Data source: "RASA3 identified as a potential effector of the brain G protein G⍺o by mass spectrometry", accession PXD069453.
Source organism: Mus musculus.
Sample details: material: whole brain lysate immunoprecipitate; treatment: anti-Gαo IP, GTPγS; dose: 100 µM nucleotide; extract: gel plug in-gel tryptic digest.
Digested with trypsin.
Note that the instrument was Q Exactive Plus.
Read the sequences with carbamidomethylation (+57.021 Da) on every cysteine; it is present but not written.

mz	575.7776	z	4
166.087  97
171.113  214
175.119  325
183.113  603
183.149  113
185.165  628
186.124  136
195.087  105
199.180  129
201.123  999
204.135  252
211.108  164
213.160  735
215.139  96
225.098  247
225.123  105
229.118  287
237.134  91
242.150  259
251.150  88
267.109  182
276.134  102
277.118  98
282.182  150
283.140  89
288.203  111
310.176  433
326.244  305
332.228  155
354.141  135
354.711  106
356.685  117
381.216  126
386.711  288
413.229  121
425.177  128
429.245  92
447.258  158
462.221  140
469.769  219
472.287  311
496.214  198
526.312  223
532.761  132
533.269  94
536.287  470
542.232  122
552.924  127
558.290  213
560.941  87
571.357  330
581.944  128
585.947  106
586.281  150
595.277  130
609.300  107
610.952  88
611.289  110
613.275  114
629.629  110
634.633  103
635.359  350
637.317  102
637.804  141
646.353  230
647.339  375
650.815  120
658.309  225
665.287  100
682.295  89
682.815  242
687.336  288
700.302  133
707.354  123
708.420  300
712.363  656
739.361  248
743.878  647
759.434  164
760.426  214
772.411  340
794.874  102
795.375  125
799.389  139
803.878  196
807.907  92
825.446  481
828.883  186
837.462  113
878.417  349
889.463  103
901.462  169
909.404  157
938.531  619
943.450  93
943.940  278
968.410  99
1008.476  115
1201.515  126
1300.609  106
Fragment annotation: [(175.119, "y1"), (201.123, "a2"), (211.108, "b2-H2O"), (229.118, "b2"), (242.150, "int. VAA"), (288.203, "y2"), (310.176, "b3-H2O"), (354.141, "int. SHE"), (354.711, "y6-CH4SO 2+"), (381.216, "b4-H2O"), (386.711, "y6 2+"), (425.177, "int. ASHE"), (472.287, "y4-CH4SO"), (532.761, "y8 2+"), (536.287, "y4"), (571.357, "y5-CH4SO"), (581.944, "y14 3+"), (610.952, "y15 3+"), (611.289, "y15 3+ iso1"), (634.633, "y16 3+"), (635.359, "y5"), (650.815, "y11-CH4SO 2+"), (658.309, "y17 3+"), (682.815, "y11 2+"), (708.420, "y6-CH4SO"), (739.361, "y12 2+"), (772.411, "y6"), (794.874, "y13-H2O 2+"), (795.375, "y13-NH3 2+"), (803.878, "y13 2+"), (837.462, "y7-CH4SO"), (901.462, "y7")]
Candidates, best first:
1. EVVAASHELGQDYEHVTM(+15.99)LR - 99%
Modified residues: oxidation on M18
Molecular formula: C98H154N28O34S
Explained intensity: 36%
Source protein: Spectrin beta chain (Sptbn2, Q68FG2)
Measured neutral mass: 2299.081 Da